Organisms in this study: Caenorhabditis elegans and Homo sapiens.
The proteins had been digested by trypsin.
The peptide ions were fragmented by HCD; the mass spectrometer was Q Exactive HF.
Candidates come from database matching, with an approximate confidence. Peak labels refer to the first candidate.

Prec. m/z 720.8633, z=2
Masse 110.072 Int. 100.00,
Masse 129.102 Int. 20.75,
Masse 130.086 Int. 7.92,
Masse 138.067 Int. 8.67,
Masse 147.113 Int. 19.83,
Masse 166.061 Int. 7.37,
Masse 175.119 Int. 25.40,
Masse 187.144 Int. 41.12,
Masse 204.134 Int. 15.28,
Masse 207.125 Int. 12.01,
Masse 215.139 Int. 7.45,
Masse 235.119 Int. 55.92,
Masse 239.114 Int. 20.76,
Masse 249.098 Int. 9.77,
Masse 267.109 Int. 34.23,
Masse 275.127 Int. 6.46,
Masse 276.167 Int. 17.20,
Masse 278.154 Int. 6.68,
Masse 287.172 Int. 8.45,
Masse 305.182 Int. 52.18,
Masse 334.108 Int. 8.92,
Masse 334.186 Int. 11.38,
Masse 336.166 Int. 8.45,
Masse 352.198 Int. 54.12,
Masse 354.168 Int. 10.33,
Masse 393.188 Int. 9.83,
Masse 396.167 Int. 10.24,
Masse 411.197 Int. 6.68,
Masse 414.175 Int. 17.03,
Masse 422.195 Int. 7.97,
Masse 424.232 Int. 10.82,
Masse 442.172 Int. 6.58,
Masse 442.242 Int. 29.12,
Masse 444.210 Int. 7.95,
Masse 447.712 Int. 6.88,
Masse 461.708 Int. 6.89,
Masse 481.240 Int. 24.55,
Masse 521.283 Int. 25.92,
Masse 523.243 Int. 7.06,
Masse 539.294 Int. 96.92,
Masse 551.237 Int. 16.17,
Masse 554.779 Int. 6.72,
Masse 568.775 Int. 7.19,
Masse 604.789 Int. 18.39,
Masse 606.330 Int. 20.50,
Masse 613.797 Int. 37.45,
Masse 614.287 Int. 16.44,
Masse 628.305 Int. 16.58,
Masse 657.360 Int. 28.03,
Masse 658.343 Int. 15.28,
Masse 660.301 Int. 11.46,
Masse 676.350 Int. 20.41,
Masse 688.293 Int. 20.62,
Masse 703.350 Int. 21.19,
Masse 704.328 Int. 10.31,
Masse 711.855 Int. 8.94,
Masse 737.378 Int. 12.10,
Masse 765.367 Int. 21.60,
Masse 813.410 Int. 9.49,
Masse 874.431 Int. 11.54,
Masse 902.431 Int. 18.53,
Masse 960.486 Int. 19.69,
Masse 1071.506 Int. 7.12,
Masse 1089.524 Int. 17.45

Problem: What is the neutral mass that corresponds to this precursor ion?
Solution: It is 1439.712 Da, since (m/z − 1.00728) × 2 gives that value.

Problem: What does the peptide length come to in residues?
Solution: Its length is 12 residues.

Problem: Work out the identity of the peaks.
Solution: 147.113 (y1 +K); 204.134 (y2 +G); 305.182 (y3 +T); 442.242 (y4 +H); 539.294 (y5 +P); 676.350 (y6 +H); 813.410 (y7 +H); 960.486 (y8 +F); 1089.524 (y9 +E); 613.797 (y10++ +H); 215.139 (b2 +TL); 352.198 (b3 +H); 481.240 (b4 +E); 628.305 (b5 +F); 765.367 (b6 +H); 902.431 (b7 +H); 568.775 (b9++ +PH); 129.102 (y1-H2O); 130.086 (y1-NH3); 287.172 (y3-H2O); 424.232 (y4-H2O); 521.283 (y5-H2O); 658.343 (y6-H2O); 1071.506 (y9-H2O); 604.789 (y10-H2O++); 334.186 (b3-H2O); 187.144 (a2); 737.378 (a6); 874.431 (a7); 711.855 (precursor-H2O++); 207.125 (int(HP-CO)); 235.119 (int(HP)); 239.114 (int(HT)); 249.098 (int(HE-H2O)); 267.109 (int(HE)); 275.127 (int(HH)); 336.166 (int(PHT)); 393.188 (int(PHTG)); 396.167 (int(HEF-H2O)); 414.175 (int(HEF)); 422.195 (int(FHH)); 551.237 (int(HEFH)); 110.072 (imm. H)

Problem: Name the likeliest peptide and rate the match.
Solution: TLHEFHHPHTGK
Chance of being right: 99%

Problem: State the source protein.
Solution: Ribonucleoside-diphosphate reductase large subunit (rnr-1, Q03604, Caenorhabditis elegans), residues 106 to 117.